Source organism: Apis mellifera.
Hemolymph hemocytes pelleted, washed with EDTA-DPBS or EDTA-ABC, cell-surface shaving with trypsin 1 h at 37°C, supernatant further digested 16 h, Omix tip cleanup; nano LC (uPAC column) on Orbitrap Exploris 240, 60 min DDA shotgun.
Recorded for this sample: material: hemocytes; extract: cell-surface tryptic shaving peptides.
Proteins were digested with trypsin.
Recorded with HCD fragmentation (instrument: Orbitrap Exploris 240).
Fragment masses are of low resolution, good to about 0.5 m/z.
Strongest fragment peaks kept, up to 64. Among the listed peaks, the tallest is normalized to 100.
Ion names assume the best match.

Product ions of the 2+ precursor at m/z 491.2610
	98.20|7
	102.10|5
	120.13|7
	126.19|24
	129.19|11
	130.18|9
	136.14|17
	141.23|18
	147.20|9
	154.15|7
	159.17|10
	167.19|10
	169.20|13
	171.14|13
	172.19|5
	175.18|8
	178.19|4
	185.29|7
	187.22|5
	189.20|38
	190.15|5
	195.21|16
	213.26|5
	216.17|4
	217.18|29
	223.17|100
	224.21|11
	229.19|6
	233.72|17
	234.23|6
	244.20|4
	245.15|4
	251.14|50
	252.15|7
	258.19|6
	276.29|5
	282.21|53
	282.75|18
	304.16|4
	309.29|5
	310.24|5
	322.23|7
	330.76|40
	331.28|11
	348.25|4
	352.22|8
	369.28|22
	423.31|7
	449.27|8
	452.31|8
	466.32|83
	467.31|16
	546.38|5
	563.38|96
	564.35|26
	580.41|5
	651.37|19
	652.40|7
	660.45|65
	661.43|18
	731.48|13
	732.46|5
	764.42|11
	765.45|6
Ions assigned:
ion	m/z
immonium Y	136.14
y1	175.18
a2	223.17
y4(2+)	233.72
b2	251.14
y5(2+)	282.21
b3-H2O	304.16
b3	322.23
y6(2+)	330.76
y3-NH3	352.22
y3	369.28
y4-NH3	449.27
y4	466.32
y4 13C	467.31
y5-NH3	546.38
y5	563.38
y5 13C	564.35
y6	660.45
y6 13C	661.43
y7	731.48
y7 13C	732.46
Ranking:
1) SYAPPPPPR (0.99)
Modifications: none | Molecular formula: C46H68N12O12 | Error: -0.5 ppm | Share of listed intensity explained: 61% | Protein match: Uncharacterized protein DDB_G0283697 isoform X1 (LOC725524, A0A7M7L7Z4) | Organism: Apis mellifera | Observed mass: 980.507 Da